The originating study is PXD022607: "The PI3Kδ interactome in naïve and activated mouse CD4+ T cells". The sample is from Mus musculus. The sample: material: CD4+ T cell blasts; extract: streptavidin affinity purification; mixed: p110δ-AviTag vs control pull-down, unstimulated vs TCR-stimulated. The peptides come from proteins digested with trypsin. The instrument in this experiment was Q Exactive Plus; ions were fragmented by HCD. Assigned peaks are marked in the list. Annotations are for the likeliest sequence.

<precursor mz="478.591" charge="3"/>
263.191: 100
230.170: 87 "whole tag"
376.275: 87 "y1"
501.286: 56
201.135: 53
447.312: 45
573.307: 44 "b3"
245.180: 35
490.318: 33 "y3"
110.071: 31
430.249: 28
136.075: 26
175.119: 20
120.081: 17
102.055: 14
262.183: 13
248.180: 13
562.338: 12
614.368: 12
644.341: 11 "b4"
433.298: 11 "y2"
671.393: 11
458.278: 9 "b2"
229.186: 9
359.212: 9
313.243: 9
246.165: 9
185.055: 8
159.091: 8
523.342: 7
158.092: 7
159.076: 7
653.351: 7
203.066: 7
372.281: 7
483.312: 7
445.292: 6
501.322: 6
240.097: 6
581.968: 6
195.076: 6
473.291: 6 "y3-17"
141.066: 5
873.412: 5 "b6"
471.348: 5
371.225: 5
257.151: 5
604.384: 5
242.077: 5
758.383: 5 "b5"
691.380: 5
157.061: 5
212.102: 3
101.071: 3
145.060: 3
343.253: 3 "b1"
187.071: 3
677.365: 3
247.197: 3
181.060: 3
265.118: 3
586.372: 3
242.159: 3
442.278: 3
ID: (tmt)-LDDANDAGGK(tmt) [almost certain, 99%]
PTMs: a TMT 6/10/11-plex tag on the N-terminus and a TMT 6/10/11-plex tag on K10
Share of listed intensity explained: 31%
Cleavages seen: 9 of 9
From protein: DNA topoisomerase 2-beta (Top2b, Q64511)
Protein positions: 450-459
Neutral mass: 1432.751 Da
Order taken from the database: none